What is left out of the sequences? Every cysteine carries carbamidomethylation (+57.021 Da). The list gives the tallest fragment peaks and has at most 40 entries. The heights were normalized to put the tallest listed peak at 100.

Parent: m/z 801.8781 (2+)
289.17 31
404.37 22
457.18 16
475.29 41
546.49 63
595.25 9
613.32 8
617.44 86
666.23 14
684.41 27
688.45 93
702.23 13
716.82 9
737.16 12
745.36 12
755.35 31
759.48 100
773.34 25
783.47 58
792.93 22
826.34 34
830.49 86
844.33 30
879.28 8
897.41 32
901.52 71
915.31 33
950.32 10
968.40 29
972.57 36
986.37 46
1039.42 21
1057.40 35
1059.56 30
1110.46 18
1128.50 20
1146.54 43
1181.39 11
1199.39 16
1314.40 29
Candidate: LGGGGDSSAAAAAAAADGGR (prob. 0.99)
Chemical formula: C62H103N23O27
Calculated mass: 1601.7394 Da
Error: +1.4 ppm
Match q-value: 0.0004
Taxon: Trichonephila clavipes
Neutral mass: 1601.742 Da
Labelled peaks: 289.17 is y3, 404.37 is y4, 457.18 is b6, 475.29 is y5, 546.49 is y6, 613.32 is b8-18, 617.44 is y7, 684.41 is b9-18, 688.45 is y8, 702.23 is b9, 716.82 is y18(2+), 745.36 is y19(2+) or a10, 755.35 is b10-18, 759.48 is y9, 773.34 is b10, 792.93 is p-18(2+), 826.34 is b11-18, 830.49 is y10, 844.33 is b11, 897.41 is b12-18, 901.52 is y11, 915.31 is b12, 968.40 is b13-18, 972.57 is y12, 986.37 is b13, 1039.42 is b14-18, 1057.40 is b14, 1059.56 is y13, 1110.46 is b15-18, 1128.50 is b15, 1146.54 is y14, 1199.39 is b16, 1314.40 is b17

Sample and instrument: Origin (species): Trichonephila clavipes. Sample conditions: material: dragline silk. Protein digestion was performed with trypsin. Instrument | LTQ Orbitrap. Low-resolution MS/MS; allow 0.5 m/z on fragment masses.